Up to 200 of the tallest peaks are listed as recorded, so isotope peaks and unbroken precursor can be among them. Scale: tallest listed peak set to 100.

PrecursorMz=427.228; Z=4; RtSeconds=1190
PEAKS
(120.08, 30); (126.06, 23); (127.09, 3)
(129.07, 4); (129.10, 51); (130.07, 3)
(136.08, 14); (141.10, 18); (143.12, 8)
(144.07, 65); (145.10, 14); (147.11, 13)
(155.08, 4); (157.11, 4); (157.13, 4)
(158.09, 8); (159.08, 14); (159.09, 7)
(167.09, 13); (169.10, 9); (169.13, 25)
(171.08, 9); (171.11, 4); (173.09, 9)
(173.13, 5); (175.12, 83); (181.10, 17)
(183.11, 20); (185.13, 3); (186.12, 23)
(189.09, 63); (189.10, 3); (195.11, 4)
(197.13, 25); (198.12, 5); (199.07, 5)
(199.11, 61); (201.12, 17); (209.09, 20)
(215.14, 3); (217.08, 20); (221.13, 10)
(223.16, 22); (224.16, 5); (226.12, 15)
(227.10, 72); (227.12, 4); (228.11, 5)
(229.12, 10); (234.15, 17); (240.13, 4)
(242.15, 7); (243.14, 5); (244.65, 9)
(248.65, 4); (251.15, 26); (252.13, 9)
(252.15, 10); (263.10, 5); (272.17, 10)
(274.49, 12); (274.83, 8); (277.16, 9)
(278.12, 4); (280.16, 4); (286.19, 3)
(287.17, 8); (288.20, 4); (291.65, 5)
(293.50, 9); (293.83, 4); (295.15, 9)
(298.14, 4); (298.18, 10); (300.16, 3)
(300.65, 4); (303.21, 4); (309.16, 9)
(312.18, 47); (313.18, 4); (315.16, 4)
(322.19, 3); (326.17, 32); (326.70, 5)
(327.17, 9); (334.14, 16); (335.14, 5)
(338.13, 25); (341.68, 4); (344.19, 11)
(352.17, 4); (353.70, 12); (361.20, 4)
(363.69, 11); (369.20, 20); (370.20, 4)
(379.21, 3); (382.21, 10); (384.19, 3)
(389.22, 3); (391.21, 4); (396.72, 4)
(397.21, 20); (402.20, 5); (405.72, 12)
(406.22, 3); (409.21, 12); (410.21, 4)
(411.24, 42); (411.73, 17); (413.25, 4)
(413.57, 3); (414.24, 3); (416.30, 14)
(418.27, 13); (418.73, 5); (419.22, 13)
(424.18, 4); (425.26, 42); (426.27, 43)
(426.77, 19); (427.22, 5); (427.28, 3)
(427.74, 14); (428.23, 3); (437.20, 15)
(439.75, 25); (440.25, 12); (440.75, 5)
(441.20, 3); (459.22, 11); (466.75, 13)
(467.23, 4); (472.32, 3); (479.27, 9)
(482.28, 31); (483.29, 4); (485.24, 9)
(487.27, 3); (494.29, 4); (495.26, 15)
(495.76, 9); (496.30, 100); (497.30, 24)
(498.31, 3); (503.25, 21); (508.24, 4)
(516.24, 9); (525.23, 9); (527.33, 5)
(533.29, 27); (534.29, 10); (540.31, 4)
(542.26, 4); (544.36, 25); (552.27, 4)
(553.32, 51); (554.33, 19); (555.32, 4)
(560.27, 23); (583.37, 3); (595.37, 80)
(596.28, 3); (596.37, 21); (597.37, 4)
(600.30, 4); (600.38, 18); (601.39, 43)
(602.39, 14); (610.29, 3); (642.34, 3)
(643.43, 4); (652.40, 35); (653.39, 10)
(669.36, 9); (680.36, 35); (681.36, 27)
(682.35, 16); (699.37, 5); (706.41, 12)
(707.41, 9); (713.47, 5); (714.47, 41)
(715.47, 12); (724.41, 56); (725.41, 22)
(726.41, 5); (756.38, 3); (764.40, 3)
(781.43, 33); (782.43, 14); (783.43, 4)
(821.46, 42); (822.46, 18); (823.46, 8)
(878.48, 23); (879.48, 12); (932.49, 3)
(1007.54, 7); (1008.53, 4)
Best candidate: DTGKTPVE[Carbamidomethyl]PEVAIHR
Estimated confidence: 0.55
Other candidates: DTGK[Carbamidomethyl]TPVEPEVAIHR (0.10); [Carbamidomethyl]-DTGKTPVEPEVAIHR (0.05)
Explained peaks, assuming the first:
  157.11 y1-H2O
  158.09 y1-NH3
  175.12 y1
  189.09 a2
  199.07 b2-H2O
  217.08 b2
  248.65 y4 2+
  274.49 y7 3+
  274.83 y7 3+ M+1
  287.17 internal-TGK
  291.65 b6-H2O 2+
  295.15 y2-NH3
  300.16 internal-EVA
  300.65 b6 2+
  312.18 y2
  313.18 y2 M+1
  322.19 internal-AIH
  326.17 internal-PEV
  327.17 internal-PEV M+1
  341.68 b7-NH3 2+
  353.70 y6-H2O 2+
  384.19 b4-H2O
  397.21 internal-PEVA
  402.20 b4
  411.24 y7 2+
  411.73 y7 2+ M+1
  425.26 y3
  426.27 internal-KTPV
  427.28 internal-KTPV M+1
  479.27 y4-NH3
  485.24 b5-H2O
  495.26 y8-H2O 2+
  495.76 y8-H2O 2+ M+1
  496.30 y4
  497.30 y4 M+1
  498.31 y4 M+2
  503.25 b5
  595.37 y5
  596.37 y5 M+1
  597.37 y5 M+2
  600.30 b6
  699.37 b7
  706.41 y6-H2O
  707.41 y6-H2O M+1
  724.41 y6
  725.41 y6 M+1
  726.41 y6 M+2
  821.46 y7
  822.46 y7 M+1

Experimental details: The sample was taken from Homo sapiens. The sample: strain: HEK293T; material: cells; treatment: paclitaxel (mitotic arrest); time: mitosis; medium: DMEM with 10% fetal bovine serum; extract: anti-FLAG immunoprecipitation, in-gel digest. Protease used: trypsin. The spectra come from Q Exactive HF, and fragmentation was by HCD.